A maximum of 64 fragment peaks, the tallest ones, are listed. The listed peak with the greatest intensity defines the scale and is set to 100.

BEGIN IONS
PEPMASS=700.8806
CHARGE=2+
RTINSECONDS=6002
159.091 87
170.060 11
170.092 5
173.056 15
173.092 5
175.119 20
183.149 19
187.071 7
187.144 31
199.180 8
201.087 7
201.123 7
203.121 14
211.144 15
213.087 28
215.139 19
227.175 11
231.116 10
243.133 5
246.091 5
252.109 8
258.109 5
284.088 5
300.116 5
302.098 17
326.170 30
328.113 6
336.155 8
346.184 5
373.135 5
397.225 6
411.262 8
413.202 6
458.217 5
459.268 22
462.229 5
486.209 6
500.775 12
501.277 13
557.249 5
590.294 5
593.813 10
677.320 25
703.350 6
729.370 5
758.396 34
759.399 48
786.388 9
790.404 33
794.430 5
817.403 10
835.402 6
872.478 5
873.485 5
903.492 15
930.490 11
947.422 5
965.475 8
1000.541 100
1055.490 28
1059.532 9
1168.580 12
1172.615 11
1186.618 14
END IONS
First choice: TIWPIISQSAER
Estimated confidence: 0.99
Not ruled out: none
Modifications: none; Molecular formula: C63H101N17O19; Theoretical neutral mass: 1399.7460 Da; Mass error: +0.5 ppm; Intensity explained: 51%; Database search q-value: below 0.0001; Source protein: 2-octaprenyl-6-methoxyphenol hydroxylase, putative (SPO1371, Q5LTP2); Position in protein: 275-286; Measured neutral mass: 1399.747 Da; Order taken from the database: T1-I2, S9-E11
Peak labels:
ion	m/z
y1	175.119
y4	462.229
y5	590.294
y6	677.320
y7	790.404
y8	903.492
y9	1000.541
y9^2	500.775
y10	1186.618
y10^2	593.813
b2	215.139
a2	187.144
int AE-28	173.092
int PI-28	183.149
int II-28	199.180
int AE	201.087
int IS	201.123
int PI	211.144
int II	227.175
int IWP	397.225
int PIIS	411.262
immonium W	159.091
y9^2+i	501.277
Apparently also in the isolation window: DGEAASFGGHIGYNFDLGNR/3 at m/z 699.65, with b2 173.056, b3 302.098, y3 346.184, b4 373.135, y4 459.268, y7 835.402, y9 1055.490, y10 1168.580

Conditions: The study's record names Alteromonas macleodii and Ruegeria pomeroyi DSS-3. The peptides come from proteins digested with trypsin. The mass spectrometer was Orbitrap Fusion.